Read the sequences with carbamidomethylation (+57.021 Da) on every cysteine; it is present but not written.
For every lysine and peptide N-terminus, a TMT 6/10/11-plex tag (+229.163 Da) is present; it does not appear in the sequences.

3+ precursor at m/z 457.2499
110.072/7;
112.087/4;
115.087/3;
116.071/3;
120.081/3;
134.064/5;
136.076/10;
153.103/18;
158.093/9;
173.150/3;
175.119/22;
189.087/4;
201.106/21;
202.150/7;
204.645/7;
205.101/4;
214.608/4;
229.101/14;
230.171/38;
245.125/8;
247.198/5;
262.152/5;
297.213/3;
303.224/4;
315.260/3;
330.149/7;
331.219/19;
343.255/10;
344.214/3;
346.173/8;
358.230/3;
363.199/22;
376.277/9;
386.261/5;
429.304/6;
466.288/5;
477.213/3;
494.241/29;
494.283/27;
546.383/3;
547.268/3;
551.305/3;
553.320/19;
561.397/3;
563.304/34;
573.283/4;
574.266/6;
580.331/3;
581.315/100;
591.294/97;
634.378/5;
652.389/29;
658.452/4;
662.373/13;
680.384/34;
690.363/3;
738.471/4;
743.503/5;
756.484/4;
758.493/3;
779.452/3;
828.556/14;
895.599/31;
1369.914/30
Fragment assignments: 175.119: y1 +R; 262.152: y2 +S; 363.199: y3 +T; 494.241: y4 +M; 591.294: y5 +P; 690.363: y6 +V; 331.219: b1 +T; 494.283: b2 +Y; 581.315: b3 +S; 680.384: b4 +V; 779.452: b5 +V; 158.093: y1-NH3; 245.125: y2-NH3; 346.173: y3-NH3; 477.213: y4-NH3; 573.283: y5-H2O; 574.266: y5-NH3; 563.304: b3-H2O; 662.373: b4-H2O; 303.224: a1; 466.288: a2; 553.320: a3; 652.389: a4; 189.087: internal TS; 201.106: internal PM-CO; 229.101: internal PM; 330.149: internal PMT; 112.087: immonium R-NH3; 136.076: immonium Y; 230.171: tag ion
Best candidate: TYSVVPMTSR - almost certain, 99%
Elemental formula: C57[13C]4H101N14[15N]O18S
Share of listed intensity explained: 73%
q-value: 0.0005
Source protein: DNA-dependent protein kinase catalytic subunit (PRKDC, P78527)
Protein positions: 3790-3799
Species: Homo sapiens
Precursor neutral mass: 1368.728 Da
Order taken from the database: none

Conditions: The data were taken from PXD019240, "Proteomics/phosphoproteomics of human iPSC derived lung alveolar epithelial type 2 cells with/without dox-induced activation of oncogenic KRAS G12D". The sample under study is from Homo sapiens. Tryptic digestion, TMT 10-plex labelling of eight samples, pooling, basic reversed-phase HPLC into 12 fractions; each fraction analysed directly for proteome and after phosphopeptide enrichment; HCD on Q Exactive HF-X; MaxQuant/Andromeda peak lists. Proteolysis: trypsin. Acquisition was done on Q Exactive HF-X. Where isotope peaks gave a fragment's charge, it was converted to its singly charged m/z.